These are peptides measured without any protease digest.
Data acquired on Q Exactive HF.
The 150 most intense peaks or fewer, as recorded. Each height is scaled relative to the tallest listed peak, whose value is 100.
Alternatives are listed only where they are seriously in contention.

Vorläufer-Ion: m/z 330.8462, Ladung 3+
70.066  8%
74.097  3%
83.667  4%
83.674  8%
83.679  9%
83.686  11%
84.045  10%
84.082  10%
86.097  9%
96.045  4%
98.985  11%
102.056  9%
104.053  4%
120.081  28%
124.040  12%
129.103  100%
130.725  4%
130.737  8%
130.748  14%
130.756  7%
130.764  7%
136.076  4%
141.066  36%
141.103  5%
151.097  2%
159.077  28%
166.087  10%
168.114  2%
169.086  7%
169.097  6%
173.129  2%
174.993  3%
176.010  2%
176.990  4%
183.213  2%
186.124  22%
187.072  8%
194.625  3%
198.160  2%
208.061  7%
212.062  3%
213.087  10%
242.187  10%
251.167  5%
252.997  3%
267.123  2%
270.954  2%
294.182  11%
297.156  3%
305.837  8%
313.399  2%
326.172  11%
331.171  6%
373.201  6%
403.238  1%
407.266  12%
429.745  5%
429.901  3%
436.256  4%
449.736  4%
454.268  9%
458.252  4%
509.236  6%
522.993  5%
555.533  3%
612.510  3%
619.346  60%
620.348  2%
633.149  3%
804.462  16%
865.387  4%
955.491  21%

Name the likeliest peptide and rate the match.
- GEGKPDLKF	secure

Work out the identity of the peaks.
70.066: immonium P | 84.045: immonium E-18 | 84.082: immonium K-17 | 86.097: immonium L/I | 102.056: immonium E | 120.081: immonium F | 159.077: a2 | 166.087: y1 | 187.072: b2 | 294.182: y2 | 326.172: internal-PDL | 407.266: y3 | 454.268: internal-KPDL | 458.252: y8-18^2+ | 619.346: y5 | 620.348: y5 isotope | 804.462: y7

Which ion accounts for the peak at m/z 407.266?
The peak at m/z 407.266 belongs to y3, i.e. the last 3 residues (LKF), charge 1+.

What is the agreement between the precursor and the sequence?
The m/z calculates to 330.8467, so the error is -1.4 ppm.

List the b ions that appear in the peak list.
b2.